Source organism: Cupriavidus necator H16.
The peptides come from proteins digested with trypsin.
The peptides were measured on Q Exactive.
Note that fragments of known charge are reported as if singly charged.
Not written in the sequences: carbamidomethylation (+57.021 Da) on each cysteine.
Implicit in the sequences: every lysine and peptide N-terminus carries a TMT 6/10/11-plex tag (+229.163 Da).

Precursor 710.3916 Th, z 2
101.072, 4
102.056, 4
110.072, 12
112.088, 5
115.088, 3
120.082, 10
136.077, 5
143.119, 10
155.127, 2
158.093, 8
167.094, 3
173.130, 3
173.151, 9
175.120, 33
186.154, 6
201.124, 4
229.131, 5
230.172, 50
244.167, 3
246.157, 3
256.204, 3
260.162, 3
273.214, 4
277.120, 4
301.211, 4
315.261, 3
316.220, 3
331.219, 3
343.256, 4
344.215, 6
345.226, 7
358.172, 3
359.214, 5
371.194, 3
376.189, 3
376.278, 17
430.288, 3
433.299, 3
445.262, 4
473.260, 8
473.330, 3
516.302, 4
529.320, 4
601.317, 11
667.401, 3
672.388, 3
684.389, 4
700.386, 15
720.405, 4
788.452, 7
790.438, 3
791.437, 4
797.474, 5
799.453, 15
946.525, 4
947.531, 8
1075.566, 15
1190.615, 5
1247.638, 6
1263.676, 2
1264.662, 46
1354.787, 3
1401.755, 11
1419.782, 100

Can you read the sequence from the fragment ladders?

The precursor ion at m/z 710.3916 carries charge 2+, so its neutral mass is 1418.769 Da.

y series, C-terminal end first, starting from the mass of water plus a proton (19.018):
y1 175.120: +156.102 = R
y2 246.157: +71.037 = A
y3 345.226: +99.069 = V
y ion 720.405: +375.179 = a stretch of undetermined residues
y ion 947.531: +227.126 = perhaps A + R, or L/I + N, or Q + V (order unknown)
Difference between MH+ and the last y ion: 472.24 = perhaps D + Q, or E + N, or G + W, after taking off the terminal +229.16 (order unknown)

b series read N-terminus first; origin at a proton (1.007):
b1 344.215: +343.208 = N with the terminal +229.16
b2 473.260: +129.045 = E
b3 601.317: +128.057 = Q
b4 700.386: +99.069 = V
b5 799.453: +99.067 = V
b6 946.525: +147.072 = F
b7 1075.566: +129.041 = E
Delta mass, final b ion to full peptide (MH+ minus water): 326.20 = a stretch of undetermined residues

Assigned peptide NEQVVFEVAR, theoretical mass 1418.772 Da.

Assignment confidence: confident, 99%
Peaks accounted for: 1419.782 [p], 230.172 [cleaved tag], 175.120 [y1], 700.386 [b4], 799.453 [b5], 1075.566 [b7], 601.317 [b3], 120.082 [imm. F], 947.531 [y8], 473.260 [b2], 158.093 [y1-NH3], 345.226 [y3], 344.215 [b1], 112.088 [imm. R-NH3], 229.131 [y2-NH3], 946.525 [b6], 720.405 [y6], 102.056 [imm. E], 101.072 [imm. Q], 445.262 [a2], 672.388 [a4], 246.157 [y2], 376.189 [internal-VFE], 316.220 [a1]